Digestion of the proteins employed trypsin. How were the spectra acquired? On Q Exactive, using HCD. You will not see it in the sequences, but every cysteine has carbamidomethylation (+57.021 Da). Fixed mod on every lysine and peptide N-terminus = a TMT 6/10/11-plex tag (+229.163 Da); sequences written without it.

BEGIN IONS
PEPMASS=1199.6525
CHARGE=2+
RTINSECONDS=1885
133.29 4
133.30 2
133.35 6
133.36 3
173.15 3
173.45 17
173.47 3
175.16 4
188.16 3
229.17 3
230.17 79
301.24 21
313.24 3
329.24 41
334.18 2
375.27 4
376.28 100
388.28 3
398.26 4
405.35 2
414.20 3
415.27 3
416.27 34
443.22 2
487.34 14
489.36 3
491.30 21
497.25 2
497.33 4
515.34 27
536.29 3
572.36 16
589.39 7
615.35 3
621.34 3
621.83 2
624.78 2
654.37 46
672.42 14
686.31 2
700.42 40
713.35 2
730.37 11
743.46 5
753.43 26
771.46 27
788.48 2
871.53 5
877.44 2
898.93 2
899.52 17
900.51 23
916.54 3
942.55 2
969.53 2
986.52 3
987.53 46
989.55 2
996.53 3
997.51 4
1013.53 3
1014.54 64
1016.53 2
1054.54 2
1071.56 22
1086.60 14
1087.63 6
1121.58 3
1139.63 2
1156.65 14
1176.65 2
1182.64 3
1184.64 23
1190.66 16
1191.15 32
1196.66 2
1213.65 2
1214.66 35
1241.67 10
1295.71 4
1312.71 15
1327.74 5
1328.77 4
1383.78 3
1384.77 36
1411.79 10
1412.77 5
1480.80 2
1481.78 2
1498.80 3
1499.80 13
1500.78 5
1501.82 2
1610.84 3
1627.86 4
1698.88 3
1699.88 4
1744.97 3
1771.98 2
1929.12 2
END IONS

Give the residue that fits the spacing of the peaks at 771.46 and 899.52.
The peaks are 128.06 apart, matching glutamine (Q) with residue mass 128.06.

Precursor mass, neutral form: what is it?
Computed: 2397.290 Da. Method: (m/z − 1.00728) × 2.

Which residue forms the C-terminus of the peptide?
Lysine (K).

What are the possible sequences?
VSVGQAQDGIGAVSFVYDK
How sure: very high, 99%

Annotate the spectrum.
376.28 is y1 +K, 491.30 is y2 +D, 654.37 is y3 +Y, 753.43 is y4 +V, 900.51 is y5 +F, 987.53 is y6 +S, 1086.60 is y7 +V, 1214.66 is y9 +GA, 1327.74 is y10 +I, 1384.77 is y11 +G, 1499.80 is y12 +D, 1627.86 is y13 +Q, 1698.88 is y14 +A, 329.24 is b1 +V, 416.27 is b2 +S, 515.34 is b3 +V, 572.36 is b4 +G, 700.42 is b5 +Q, 771.46 is b6 +A, 899.52 is b7 +Q, 1014.54 is b8 +D, 1071.56 is b9 +G, 1184.64 is b10 +I, 1241.67 is b11 +G, 1312.71 is b12 +A, 1498.80 is b14 +VS, 1139.63 is y8-H2O, 1196.66 is y9-H2O, 1610.84 is y13-NH3, 398.26 is b2-H2O, 497.33 is b3-H2O, 996.53 is b8-H2O, 997.51 is b8-NH3, 1054.54 is b9-NH3, 1480.80 is b14-H2O, 1481.78 is b14-NH3, 301.24 is a1, 388.28 is a2, 487.34 is a3, 672.42 is a5, 743.46 is a6, 1156.65 is a10, 1191.15 is p-NH3²⁺, 334.18 is int. VSF, 414.20 is int. QDGI, 230.17 is cleaved tag, 1699.88 is y14+i

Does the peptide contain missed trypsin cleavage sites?
Count: 0.

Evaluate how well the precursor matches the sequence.
With a calculated m/z of 1199.6546, the error comes to -1.7 ppm.

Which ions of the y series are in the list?
y1, y2, y3, y4, y5, y6, y7, y9, y10, y11, y12, y13 and y14.